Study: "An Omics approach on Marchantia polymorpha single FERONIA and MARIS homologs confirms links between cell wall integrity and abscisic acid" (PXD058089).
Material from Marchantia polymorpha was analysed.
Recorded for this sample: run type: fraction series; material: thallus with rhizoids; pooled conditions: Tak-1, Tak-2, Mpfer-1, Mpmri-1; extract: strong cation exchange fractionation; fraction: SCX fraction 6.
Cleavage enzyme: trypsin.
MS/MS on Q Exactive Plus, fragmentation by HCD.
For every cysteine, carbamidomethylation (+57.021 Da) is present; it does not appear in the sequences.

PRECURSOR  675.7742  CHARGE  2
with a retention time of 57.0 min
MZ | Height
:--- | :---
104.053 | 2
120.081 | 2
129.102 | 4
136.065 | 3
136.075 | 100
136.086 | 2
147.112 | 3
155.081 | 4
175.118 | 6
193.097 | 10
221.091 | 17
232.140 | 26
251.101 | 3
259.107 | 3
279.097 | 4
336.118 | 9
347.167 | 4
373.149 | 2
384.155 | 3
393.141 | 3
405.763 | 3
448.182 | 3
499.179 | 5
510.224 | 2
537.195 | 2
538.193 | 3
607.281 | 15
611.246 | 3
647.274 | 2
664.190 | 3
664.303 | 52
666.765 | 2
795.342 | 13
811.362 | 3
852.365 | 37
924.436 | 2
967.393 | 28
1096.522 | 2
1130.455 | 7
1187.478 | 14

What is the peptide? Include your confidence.
YGYDGMGPYDGR, 0.99

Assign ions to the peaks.
* 136.075 = imm(Y)
* 664.303 = y6
* 852.365 = y8
* 967.393 = y9
* 232.140 = y2
* 221.091 = b2
* 607.281 = y5
* 1187.478 = y11
* 795.342 = y7
* 193.097 = a2
* 336.118 = internal GYD
* 1130.455 = y10
* 175.118 = y1
* 499.179 = b4
* 347.167 = y3
* 279.097 = internal YD
* 155.081 = internal GP
* 384.155 = b3
* 251.101 = internal YD-CO
* 538.193 = b5-H2O
* 393.141 = internal GYDG
* 647.274 = y6-NH3
* 666.765 = parent-H2O^2+
* 104.053 = imm(M)
* 510.224 = y4

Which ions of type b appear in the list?
b2, b3 and b4.

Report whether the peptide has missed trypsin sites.
Count: 0.